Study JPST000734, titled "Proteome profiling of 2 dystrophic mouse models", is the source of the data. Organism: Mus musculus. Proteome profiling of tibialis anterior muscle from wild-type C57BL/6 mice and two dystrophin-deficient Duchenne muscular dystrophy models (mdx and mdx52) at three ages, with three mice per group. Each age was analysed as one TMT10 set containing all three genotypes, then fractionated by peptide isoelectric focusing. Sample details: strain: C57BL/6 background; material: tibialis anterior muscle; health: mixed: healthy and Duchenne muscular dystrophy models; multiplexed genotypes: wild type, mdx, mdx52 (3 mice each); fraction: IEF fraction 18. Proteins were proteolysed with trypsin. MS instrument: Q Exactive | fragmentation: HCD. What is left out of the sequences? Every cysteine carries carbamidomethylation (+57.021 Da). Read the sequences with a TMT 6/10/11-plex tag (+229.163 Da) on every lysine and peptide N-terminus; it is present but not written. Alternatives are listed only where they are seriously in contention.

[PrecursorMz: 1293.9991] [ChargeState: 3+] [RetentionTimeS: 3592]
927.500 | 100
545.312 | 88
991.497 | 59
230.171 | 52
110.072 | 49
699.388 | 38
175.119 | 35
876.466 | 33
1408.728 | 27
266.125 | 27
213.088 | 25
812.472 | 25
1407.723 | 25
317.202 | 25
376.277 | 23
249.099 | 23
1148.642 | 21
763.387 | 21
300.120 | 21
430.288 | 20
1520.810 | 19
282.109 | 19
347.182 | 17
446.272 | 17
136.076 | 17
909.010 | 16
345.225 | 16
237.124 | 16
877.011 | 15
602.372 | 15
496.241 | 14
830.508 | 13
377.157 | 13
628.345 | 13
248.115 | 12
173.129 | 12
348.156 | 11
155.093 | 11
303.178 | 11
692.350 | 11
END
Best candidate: SLDM[Oxidation]AIDPDSLTYTVQHQVLGSDQW[Trp->Kynurenin]TALVTGLR
Certainty: 0.40
Alternative assignments: anything else, probability 0.60
Precursor neutral mass: 3878.975 Da
Fragment annotation:
- 175.119: y1
- 345.225: y3
- 446.272: y4
- 830.508: y8
- 1148.642: y10
- 1407.723: y13
- 1520.810: y14
- 317.202: b1
- 430.288: b2
- 545.312: b3
- 692.350: b4
- 763.387: b5
- 876.466: b6
- 991.497: b7
- 699.388: b5-CH4SO
- 812.472: b6-CH4SO
- 927.500: b7-CH4SO
- 213.088: int DP
- 266.125: int QH
- 282.109: int PDS-H2O
- 300.120: int PDS
- 110.072: imm(H)
- 136.076: imm(Y)
- 230.171: whole tag
- 1408.728: y13+i